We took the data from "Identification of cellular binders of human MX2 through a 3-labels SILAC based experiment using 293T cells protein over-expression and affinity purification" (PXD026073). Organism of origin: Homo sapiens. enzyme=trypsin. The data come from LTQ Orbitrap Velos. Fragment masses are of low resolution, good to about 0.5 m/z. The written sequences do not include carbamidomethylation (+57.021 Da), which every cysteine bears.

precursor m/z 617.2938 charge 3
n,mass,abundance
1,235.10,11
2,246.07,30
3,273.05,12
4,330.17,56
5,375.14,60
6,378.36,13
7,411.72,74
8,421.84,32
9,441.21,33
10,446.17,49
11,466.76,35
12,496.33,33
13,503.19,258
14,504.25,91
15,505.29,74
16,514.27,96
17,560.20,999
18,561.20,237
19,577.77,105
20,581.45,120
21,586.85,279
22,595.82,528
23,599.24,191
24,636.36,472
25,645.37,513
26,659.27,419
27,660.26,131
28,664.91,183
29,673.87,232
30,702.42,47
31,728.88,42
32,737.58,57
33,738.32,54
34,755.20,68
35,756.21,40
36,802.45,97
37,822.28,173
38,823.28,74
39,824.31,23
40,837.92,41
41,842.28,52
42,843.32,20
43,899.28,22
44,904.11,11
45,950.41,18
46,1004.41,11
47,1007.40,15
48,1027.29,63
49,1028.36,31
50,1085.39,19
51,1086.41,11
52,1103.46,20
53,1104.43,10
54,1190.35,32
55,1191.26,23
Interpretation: (ac)-DCEGRYLAPSGPSGTLK (0.90)
Modified residues: acetylation on the N-terminus; Elemental formula: C78H124N22O28S; Theoretical neutral mass: 1848.8676 Da; Intensity explained: 23%; Backbone bonds with an ion: 5 of 16; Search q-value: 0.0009; From protein: Fascin (FSCN1, Q16658); Location: 225-241; Organism: Homo sapiens; Neutral mass: 1848.860 Da
Marked peaks:
- 330.17: y7^2
- 514.27: y11^2
- 586.85: y12-18^2
- 595.82: y12^2
- 659.27: y7
- 702.42: y14^2
- 837.92: y16-18^2
- 1007.40: b8